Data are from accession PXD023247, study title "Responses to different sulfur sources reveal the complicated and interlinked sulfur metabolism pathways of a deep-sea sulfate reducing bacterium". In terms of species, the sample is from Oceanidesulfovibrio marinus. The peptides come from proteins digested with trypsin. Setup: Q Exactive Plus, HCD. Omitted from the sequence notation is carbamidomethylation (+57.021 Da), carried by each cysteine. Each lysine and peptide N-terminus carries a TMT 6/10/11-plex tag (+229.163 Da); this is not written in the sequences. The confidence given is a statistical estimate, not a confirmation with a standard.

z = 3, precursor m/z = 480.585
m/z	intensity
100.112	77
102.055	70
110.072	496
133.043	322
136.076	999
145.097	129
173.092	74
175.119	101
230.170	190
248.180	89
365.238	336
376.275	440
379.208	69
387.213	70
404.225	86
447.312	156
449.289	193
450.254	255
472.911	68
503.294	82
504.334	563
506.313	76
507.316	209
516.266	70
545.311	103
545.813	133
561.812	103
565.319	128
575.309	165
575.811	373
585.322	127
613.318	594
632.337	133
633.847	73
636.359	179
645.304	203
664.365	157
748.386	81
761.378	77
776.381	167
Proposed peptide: GYYYCGAK - 0.99
PTMs: only the fixed ones | Bond coverage: 6 of 7 | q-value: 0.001 | Source protein: Decarboxylating 6-phosphogluconate dehydrogenase (gnd, A0A6P1ZBD4) | Position in protein: 158-165 | Residues whose order the peaks leave open: G1-Y2
Interpreted peaks: 136.08 [immonium Y]; 613.32 [b3]; 504.33 [y3]; 376.28 [y1]; 133.04 [immonium C(cam)]; 450.25 [b2]; 230.17 [intact tag]; 776.38 [b4]; 664.37 [y4]; 447.31 [y2]; 585.32 [a3]; 748.39 [a4]